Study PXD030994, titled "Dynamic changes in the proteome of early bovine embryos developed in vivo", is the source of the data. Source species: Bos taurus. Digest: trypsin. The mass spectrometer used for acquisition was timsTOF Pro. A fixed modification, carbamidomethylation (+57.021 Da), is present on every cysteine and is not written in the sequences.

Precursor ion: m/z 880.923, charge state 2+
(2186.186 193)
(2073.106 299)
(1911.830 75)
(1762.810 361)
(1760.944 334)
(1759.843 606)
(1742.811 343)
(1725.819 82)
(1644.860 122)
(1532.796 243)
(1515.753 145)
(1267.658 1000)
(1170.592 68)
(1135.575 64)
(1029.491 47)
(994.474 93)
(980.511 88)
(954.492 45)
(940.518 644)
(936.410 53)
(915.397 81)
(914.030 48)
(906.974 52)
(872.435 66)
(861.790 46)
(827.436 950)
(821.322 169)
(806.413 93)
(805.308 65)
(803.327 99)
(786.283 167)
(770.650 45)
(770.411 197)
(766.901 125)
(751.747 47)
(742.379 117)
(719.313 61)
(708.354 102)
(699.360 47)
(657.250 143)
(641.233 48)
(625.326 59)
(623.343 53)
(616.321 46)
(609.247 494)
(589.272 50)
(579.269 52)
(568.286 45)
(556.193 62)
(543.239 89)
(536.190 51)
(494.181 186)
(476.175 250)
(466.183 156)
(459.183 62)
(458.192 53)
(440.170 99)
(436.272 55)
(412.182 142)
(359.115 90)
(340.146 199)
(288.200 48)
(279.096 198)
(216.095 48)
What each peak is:
* 279.096 = b2+
* 288.200 = y2+
* 476.175 = b4-H2O+
* 494.181 = b4+
* 623.343 = y5+
* 625.326 = y11-H2O++
* 770.411 = y6+
* 803.327 = b7-H2O+
* 821.322 = b7+
* 827.436 = y7+
* 940.518 = y8+
* 1170.592 = y10+
* 1267.658 = y11+
Peptide call: YDTNPTELGFTSFIR
Confidence: confident, 99%
Mods: none | Formula: C80H117N19O26 | Theoretical neutral mass: 1759.8417 Da | Matched intensity: 38% | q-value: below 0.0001 | Protein: Protein disulfide-isomerase A5 (PDIA5, Q2KIL5) | Position in protein: 490-504 | Measured neutral mass: 1759.831 Da